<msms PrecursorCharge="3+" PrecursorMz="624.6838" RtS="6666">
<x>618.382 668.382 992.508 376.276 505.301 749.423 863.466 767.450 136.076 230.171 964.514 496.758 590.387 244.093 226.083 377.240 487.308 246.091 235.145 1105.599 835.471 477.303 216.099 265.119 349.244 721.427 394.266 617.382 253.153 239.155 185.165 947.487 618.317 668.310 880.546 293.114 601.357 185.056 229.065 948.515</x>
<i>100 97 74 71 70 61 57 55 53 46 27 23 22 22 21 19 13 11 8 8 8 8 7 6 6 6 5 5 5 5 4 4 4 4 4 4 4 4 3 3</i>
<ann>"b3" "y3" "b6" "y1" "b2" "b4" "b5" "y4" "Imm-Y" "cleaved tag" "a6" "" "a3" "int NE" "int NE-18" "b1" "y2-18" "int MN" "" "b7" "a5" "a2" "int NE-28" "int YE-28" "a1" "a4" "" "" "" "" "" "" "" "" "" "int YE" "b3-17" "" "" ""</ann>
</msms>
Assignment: [TMT6plex]-FQIMNEIVYEK[TMT6plex] - 0.99
Error: +1.5 ppm | Intensity explained: 91% | From protein: U5 small nuclear ribonucleoprotein 200 kDa helicase (SNRNP200, O75643) | Protein positions: 701-711

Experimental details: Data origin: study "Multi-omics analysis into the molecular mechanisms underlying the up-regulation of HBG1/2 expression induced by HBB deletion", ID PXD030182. Organism(s): Homo sapiens. Digested with trypsin. Instrument used: LTQ Orbitrap. Fragmentation used: HCD.